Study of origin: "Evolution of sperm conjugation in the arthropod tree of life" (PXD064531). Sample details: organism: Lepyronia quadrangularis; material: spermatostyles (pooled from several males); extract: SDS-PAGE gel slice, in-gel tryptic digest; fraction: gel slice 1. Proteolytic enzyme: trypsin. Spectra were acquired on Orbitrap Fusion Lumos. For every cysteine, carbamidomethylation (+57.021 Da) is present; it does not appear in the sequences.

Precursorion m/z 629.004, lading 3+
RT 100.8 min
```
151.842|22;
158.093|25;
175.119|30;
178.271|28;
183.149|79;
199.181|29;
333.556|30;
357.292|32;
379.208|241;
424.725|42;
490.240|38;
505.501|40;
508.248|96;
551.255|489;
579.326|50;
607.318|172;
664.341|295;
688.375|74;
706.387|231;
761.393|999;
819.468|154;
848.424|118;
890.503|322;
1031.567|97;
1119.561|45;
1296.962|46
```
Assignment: not identified
Measured neutral mass: 1883.990 Da